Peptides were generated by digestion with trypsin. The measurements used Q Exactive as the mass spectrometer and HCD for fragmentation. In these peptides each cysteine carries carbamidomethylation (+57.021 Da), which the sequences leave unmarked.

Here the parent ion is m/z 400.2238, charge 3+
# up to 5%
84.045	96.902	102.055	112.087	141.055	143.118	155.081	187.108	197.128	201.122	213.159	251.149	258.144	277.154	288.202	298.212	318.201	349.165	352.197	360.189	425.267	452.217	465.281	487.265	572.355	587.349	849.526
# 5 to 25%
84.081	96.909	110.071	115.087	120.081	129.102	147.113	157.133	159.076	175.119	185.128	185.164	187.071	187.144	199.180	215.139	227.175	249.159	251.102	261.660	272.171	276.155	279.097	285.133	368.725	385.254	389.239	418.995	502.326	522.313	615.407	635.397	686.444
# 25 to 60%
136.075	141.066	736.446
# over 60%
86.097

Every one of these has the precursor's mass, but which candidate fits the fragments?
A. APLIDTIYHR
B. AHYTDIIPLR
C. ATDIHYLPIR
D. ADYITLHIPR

D = ADYITLHIPR. Ion types: b and y; matched: 1 for A, 3 for B, 3 for C and 12 for D.

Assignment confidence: 0.99
Peak assignments: 86.097 = imm. L/I; 136.075 = imm. Y; 736.446 = y6; 522.313 = y4; 249.159 = int(YI-28); 272.171 = y2; 175.119 = y1; 251.102 = int(DY-28); 385.254 = y3; 635.397 = y5; 261.660 = y4^2; 159.076 = a2; 110.071 = imm. H; 187.144 = int(IT-28); 187.071 = b2; 279.097 = int(DY); 368.725 = y6^2; 215.139 = int(IT); 277.154 = int(YI); 352.197 = int(TLH); 849.526 = y7; 425.267 = y7^2; 251.149 = int(LH); 465.281 = int(ITLH); 318.201 = y5^2; 112.087 = imm. R-17; 197.128 = int(IT-18)